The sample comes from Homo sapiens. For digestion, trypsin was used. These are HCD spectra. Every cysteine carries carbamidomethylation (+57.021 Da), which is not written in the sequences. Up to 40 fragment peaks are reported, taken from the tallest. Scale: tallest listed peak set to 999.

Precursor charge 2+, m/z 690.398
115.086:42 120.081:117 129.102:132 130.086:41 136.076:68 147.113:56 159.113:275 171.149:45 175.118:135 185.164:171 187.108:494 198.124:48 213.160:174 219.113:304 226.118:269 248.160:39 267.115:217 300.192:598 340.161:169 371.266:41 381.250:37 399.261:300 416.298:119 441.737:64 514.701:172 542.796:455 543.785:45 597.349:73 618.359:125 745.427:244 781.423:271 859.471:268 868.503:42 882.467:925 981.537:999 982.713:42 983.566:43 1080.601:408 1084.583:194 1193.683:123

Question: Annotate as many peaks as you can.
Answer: 136.076 = Imm-Y; 159.113 = a2; 175.118 = y1; 185.164 = int VL-28; 187.108 = b2; 213.160 = int VL; 300.192 = b3; 371.266 = a4; 381.250 = b4-18; 399.261 = b4; 416.298 = y3; 441.737 = y7^2; 597.349 = y10^2; 618.359 = y5; 781.423 = y6; 882.467 = y7; 981.537 = y8; 1080.601 = y9; 1193.683 = y10

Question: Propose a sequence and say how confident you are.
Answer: SVLVVTYSDLKR, very high

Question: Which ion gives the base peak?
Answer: Ion y8 is the peak at m/z 981.537: the last 8 residues (VTYSDLKR), charge 1+.

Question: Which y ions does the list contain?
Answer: y1, y3, y5, y6, y7, y8, y9 and y10.

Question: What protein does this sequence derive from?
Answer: PAN2-PAN3 deadenylation complex subunit PAN3 (PAN3, Q58A45), residues 859 to 870.

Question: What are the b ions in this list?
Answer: b2, b3 and b4.